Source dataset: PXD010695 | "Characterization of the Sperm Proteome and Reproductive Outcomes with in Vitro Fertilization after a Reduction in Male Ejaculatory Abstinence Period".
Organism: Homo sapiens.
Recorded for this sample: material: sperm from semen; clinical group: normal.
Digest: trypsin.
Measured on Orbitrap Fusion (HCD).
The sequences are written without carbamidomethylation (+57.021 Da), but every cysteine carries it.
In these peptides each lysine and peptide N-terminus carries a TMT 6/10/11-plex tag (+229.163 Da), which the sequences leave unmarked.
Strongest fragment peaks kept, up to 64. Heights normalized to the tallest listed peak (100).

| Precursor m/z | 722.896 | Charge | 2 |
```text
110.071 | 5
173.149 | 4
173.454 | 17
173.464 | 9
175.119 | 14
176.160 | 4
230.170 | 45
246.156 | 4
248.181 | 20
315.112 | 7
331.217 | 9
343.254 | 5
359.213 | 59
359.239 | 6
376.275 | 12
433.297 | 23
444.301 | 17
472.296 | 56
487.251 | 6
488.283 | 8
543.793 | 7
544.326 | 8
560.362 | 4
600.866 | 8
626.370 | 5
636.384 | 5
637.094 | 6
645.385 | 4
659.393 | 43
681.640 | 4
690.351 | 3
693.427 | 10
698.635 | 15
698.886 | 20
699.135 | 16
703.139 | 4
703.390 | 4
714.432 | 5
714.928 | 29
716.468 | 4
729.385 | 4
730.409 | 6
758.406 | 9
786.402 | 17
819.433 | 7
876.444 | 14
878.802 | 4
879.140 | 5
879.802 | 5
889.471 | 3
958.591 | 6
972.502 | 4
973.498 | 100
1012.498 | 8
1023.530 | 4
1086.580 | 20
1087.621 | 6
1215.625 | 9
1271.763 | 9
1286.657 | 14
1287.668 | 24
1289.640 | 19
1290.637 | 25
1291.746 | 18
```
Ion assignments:
- 376.275: y1
- 433.297: y2
- 659.393: y4
- 876.444: y6
- 973.498: y7
- 487.251: y7++
- 1086.580: y8
- 543.793: y8++
- 359.213: b1
- 472.296: b2
- 626.370: b4
- 786.402: b5
- 1012.498: b7
- 544.326: y3-H2O
- 331.217: a1
- 444.301: a2
- 758.406: a5
- 315.112: internal PGC
- 230.170: intact tag
Best candidate: ELPGCPEGK (prob. 99%)
Mods: only the fixed ones | Elemental formula: C57[13C]8H107N13[15N]2O19S | Monoisotopic mass: 1443.7797 Da | Measured neutral mass: 1443.777 Da | Residues whose order the peaks leave open: P6-E7